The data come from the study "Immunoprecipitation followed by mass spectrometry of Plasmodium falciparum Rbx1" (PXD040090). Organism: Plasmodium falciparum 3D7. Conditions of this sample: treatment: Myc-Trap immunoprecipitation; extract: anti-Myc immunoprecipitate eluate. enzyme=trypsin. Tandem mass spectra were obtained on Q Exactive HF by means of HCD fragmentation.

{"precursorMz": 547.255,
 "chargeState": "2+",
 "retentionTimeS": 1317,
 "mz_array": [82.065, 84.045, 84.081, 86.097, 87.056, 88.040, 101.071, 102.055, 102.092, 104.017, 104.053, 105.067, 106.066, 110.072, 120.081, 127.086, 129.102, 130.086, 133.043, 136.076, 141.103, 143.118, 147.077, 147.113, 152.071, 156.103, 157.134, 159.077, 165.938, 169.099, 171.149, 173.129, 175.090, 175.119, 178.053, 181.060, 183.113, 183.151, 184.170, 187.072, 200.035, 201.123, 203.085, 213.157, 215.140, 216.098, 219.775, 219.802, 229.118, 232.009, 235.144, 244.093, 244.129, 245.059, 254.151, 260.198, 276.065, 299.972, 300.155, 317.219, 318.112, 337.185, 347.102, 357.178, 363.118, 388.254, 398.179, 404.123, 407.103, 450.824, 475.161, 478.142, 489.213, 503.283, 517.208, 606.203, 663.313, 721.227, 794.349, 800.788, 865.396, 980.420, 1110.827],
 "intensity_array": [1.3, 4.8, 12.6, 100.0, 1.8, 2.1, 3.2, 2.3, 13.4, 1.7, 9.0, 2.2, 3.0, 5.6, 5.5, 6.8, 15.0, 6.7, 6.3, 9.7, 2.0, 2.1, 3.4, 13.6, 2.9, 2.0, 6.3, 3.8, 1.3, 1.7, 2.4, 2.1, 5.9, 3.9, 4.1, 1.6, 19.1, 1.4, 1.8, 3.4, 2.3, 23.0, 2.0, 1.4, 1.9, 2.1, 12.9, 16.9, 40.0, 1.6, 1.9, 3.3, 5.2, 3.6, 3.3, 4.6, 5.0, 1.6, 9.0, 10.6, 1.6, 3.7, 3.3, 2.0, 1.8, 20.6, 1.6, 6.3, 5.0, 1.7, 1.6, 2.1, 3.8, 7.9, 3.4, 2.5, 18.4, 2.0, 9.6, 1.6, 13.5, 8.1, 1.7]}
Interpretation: LDAMC(+57.02)DAGLK - 99%
Modifications: carbamidomethylation on C5 | Formula: C44H76N12O16S2 | Calculated mass: 1092.4944 Da | Share of listed intensity explained: 66% | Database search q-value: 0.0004 | Protein: phosphatidylinositol 3-kinase (PF3D7_0515300, Q8I3V5) | Protein positions: 2067-2076 | Precursor neutral mass: 1092.495 Da | Residues whose order the peaks leave open: none
Ion assignments:
m/z 147.113: y1
m/z 260.198: y2
m/z 317.219: y3
m/z 388.254: y4
m/z 503.283: y5
m/z 663.313: y6
m/z 794.349: y7
m/z 865.396: y8
m/z 980.420: y9
m/z 229.118: b2
m/z 300.155: b3
m/z 129.102: y1-H2O
m/z 130.086: y1-NH3
m/z 201.123: a2
m/z 159.077: internal DA-CO
m/z 175.090: internal AM-CO
m/z 187.072: internal DA
m/z 203.085: internal AM
m/z 244.093: internal DAG
m/z 276.065: internal C(+57.02)D
m/z 318.112: internal DAM
m/z 347.102: internal C(+57.02)DA
m/z 357.178: internal DAGL
m/z 363.118: internal AMC(+57.02)
m/z 404.123: internal C(+57.02)DAG
m/z 407.103: internal MC(+57.02)D
m/z 478.142: internal DAMC(+57.02)
m/z 84.081: imm K-NH3
m/z 86.097: imm L/I
m/z 88.040: imm D
m/z 104.053: imm M
m/z 133.043: imm C(cam)